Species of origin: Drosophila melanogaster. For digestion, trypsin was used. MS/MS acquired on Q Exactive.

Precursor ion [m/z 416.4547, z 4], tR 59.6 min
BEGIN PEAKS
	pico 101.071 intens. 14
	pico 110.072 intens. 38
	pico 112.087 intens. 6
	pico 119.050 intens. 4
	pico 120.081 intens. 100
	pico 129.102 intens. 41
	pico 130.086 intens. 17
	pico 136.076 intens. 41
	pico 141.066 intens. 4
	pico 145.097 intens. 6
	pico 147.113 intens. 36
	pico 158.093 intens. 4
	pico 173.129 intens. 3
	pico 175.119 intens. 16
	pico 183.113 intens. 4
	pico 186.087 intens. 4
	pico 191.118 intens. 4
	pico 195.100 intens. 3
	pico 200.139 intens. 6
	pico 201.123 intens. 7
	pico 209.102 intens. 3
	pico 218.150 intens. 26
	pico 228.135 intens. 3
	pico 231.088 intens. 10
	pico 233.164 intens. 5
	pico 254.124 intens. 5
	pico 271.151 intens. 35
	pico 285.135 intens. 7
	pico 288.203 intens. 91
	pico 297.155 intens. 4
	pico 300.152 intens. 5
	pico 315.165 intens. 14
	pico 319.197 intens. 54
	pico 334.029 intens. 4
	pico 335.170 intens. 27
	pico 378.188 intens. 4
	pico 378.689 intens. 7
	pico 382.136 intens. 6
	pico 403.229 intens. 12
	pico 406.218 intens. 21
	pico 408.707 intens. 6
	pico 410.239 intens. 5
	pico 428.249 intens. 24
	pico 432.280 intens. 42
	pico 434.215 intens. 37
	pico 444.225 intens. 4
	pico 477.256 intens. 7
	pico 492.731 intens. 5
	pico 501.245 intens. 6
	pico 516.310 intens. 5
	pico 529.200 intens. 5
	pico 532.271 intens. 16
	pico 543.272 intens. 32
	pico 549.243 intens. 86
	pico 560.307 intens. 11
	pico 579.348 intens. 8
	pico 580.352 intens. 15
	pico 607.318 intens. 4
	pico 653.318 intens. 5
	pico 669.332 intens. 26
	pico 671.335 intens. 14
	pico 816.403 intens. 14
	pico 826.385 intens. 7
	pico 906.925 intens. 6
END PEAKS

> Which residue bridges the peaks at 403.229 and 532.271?
For a gap of 129.042, the match is glutamate (E), with residue mass 129.043.

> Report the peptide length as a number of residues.
13 amino acid residues.

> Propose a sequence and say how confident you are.
RNYDLNAFHEDLR (0.99)

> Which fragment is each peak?
y1 at 175.119; y2 at 288.203; y3 at 403.229; y4 at 532.271; y5 at 669.332; y5^2 at 335.170; y6 at 816.403; y6^2 at 408.707; y7^2 at 444.225; y8^2 at 501.245; b2 at 271.151; b3 at 434.215; b4 at 549.243; y1-17 at 158.093; y8-17^2 at 492.731; b2-17 at 254.124; a3 at 406.218; internal NA at 186.087; internal LN-28 at 200.139; internal LN at 228.135; internal FH at 285.135; internal HED at 382.136; immonium H at 110.072; immonium R-17 at 112.087; immonium F at 120.081; immonium Y at 136.076
Probably mixed in: KGELDQFITAK, 3+, precursor 417.23. Ions: y1 at 147.113; y2 at 218.150; b3 at 315.165; y3 at 319.197; b4 at 428.249; y4 at 432.280; y5 at 579.348; b6 at 671.335